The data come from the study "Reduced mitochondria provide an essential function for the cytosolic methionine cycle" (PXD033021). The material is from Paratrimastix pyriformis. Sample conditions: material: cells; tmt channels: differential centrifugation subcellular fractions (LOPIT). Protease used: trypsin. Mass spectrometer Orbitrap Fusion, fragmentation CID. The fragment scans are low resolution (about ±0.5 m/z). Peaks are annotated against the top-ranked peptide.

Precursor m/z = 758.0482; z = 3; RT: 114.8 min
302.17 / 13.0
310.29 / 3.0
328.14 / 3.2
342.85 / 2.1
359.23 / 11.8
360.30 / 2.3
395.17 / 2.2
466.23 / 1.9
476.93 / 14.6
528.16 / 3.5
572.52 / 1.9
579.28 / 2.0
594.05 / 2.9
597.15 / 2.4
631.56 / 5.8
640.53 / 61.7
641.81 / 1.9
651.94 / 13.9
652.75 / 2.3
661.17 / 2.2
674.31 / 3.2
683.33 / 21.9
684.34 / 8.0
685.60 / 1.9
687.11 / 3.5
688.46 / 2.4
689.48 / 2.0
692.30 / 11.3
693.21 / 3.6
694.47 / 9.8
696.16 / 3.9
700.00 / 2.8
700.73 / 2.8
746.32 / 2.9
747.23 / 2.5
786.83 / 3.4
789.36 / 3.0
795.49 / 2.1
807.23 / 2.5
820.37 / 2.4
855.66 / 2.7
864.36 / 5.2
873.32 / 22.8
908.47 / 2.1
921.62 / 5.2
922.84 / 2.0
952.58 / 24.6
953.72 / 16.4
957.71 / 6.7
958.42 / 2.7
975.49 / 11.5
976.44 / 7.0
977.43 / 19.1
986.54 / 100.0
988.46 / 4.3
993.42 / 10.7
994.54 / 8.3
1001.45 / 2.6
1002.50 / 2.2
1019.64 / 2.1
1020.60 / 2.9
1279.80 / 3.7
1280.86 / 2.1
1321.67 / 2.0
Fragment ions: y12^2+ = 640.53, y9 = 952.58, y17^2+ = 873.32, y6 = 683.33, y19-H2O^2+ or y19-NH3^2+ = 977.43, y9 isotope = 953.72, y9^2+ = 476.93, b12-H2O^2+ = 651.94, b2 = 302.17, y3 = 359.23, b9-H2O = 975.49, b9 = 993.42, b9 isotope = 994.54, y6 isotope = 684.34, b18^2+ = 957.71, y12 = 1279.80, b4 = 528.16, y8 = 855.66, y3 isotope = 360.30, b15^2+ = 795.49, y12 isotope = 1280.86
Call: [Acetyl]-MQPEPAPTVPTEPTAPQVPSR (probable, 90%)
Formula: C99H158N26O33S; Precursor error: +1.0 ppm; Explained intensity: 54%; Cleavages seen: 7 of 20; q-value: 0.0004; Organism: Paratrimastix pyriformis; Precursor neutral mass: 2271.123 Da